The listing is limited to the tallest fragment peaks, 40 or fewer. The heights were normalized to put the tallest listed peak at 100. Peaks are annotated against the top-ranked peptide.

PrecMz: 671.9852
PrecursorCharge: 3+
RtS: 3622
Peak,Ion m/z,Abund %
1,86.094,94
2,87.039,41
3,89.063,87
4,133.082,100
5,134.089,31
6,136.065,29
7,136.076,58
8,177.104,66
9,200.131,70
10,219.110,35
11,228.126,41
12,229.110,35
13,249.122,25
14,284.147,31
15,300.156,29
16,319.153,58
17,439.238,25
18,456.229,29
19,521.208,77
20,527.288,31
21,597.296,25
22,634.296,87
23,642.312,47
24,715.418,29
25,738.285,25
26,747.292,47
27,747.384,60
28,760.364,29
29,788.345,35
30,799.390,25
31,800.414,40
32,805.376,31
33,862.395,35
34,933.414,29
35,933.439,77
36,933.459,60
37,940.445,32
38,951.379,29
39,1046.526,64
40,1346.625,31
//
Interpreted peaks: 634.30 y6 | 747.38 y7 +L | 933.46 y9 +AD | 1046.53 y10 +L | 527.29 b5 | 642.31 b6 +D | 805.38 b7 +Y | 300.16 internal LDA | 86.09 Imm-L/I | 136.08 Imm-Y
Peptide matches: {"(+57.02)-GILDADYYLADLLSDGDK": "outside chance, 30%"}

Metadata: Sample conditions: organism: Helicobacter pylori. Proteins were proteolysed with trypsin.